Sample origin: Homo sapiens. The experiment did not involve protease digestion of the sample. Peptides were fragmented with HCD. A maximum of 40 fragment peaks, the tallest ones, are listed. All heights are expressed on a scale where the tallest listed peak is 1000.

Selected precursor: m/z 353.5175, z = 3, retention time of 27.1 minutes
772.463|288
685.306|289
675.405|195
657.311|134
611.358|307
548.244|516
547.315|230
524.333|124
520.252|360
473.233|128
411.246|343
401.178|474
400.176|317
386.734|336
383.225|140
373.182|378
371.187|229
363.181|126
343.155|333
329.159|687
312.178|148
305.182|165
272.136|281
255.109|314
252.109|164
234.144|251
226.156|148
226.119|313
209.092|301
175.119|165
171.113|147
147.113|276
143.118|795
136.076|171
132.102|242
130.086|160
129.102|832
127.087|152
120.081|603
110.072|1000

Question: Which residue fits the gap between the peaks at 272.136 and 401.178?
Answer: With a residue mass of 129.043, glutamate (E) matches the gap of 129.042.

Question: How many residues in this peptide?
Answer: 8 amino acid residues.

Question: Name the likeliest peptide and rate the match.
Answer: DREFHNKL [high]

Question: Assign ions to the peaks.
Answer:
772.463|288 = none
685.306|289 = b5
675.405|195 = none
657.311|134 = a5
611.358|307 = none
548.244|516 = b4
547.315|230 = none
524.333|124 = none
520.252|360 = a4
473.233|128 = none
411.246|343 = none
401.178|474 = b3
400.176|317 = b6++
386.734|336 = none
383.225|140 = none
373.182|378 = a3
371.187|229 = none
363.181|126 = none
343.155|333 = b5++
329.159|687 = none
312.178|148 = none
305.182|165 = none
272.136|281 = b2
255.109|314 = b2-NH3
252.109|164 = none
234.144|251 = none
226.156|148 = none
226.119|313 = none
209.092|301 = none
175.119|165 = none
171.113|147 = none
147.113|276 = none
143.118|795 = none
136.076|171 = none
132.102|242 = y1
130.086|160 = none
129.102|832 = none
127.087|152 = none
120.081|603 = immonium F
110.072|1000 = immonium H

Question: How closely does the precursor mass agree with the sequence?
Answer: Calculated m/z: 353.5174; error: +0.2 ppm.

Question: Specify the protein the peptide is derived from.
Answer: Protein LSM14 homolog A (LSM14A, Q8ND56), residues 311 to 318.

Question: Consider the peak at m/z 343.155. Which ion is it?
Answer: The signal at m/z 343.155 corresponds to b5++, namely the first 5 residues (DREFH), charge 2+.